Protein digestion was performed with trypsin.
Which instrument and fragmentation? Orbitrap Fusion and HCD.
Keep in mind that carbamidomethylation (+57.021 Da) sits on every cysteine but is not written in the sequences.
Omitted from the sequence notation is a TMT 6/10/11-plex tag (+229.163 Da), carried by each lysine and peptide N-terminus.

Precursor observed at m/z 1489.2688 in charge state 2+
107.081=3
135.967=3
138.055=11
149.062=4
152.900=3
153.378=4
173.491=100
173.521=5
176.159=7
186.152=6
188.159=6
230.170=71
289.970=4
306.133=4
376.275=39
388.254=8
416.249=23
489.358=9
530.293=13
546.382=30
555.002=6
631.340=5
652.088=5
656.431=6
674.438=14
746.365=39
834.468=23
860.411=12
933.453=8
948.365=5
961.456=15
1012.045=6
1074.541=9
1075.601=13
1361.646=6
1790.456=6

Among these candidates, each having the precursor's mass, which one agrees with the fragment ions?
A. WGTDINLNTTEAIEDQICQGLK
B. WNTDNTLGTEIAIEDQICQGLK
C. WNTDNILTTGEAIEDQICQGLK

The answer is WNTDNTLGTEIAIEDQICQGLK, option B. The b and y ions that match come to 7 for A, 13 for B and 11 for C.

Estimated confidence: 0.99
Labelled peaks:
230.170	intact tag
376.275	y1
746.365	b4
546.382	y3
834.468	y5
416.249	b1
961.456	b6
674.438	y4
530.293	b2
860.411	b5
489.358	y2
1074.541	b7
388.254	a1
1361.646	b10
656.431	y4-H2O
631.340	b3